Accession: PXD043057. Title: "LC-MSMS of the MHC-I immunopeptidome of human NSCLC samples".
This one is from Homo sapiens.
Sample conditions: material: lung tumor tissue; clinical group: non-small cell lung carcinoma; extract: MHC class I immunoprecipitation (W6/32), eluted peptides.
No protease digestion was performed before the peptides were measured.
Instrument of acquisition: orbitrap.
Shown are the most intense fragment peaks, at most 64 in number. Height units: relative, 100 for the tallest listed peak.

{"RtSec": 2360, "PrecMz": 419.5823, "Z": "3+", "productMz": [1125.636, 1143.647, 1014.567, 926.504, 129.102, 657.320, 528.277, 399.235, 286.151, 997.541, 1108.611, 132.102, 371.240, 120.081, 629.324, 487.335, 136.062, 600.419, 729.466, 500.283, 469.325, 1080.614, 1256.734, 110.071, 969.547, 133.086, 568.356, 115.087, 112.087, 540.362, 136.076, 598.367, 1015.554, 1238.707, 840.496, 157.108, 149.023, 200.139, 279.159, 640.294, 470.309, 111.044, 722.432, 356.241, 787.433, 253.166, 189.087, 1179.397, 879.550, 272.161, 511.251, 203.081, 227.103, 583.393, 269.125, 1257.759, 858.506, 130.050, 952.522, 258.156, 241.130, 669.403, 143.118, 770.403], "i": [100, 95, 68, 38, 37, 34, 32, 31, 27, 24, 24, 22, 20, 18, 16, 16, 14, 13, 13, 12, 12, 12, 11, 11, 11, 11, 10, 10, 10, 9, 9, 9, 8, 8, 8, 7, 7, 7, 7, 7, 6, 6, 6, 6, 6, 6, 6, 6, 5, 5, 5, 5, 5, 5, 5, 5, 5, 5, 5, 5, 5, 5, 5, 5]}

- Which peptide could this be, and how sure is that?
  RELEEIRAKL [0.99]

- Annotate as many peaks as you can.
  y1 132.10; y4 487.34; y5 600.42; y6 729.47; y7 858.51; b2 286.15; b3 399.24; b4 528.28; b5 657.32; b6 770.40; b7 926.50; b8 997.54; b9 1125.64; y4-H2O 469.33; y4-NH3 470.31; y5-NH3 583.39; y7-H2O 840.50; b2-NH3 269.13; b4-NH3 511.25; b5-NH3 640.29; b9-NH3 1108.61; a2 258.16; a3 371.24; a4 500.28; a5 629.32; a8 969.55; prec 1256.73; internal-AK 200.14; internal-RAK 356.24; imm(R-NH3) 112.09

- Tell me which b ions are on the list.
  b2, b3, b4, b5, b6, b7, b8 and b9.

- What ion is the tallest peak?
  The ion at m/z 1125.636 is b9, corresponding to the first 9 residues (RELEEIRAK), charge 1+.

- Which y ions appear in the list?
  y1, y4, y5, y6 and y7.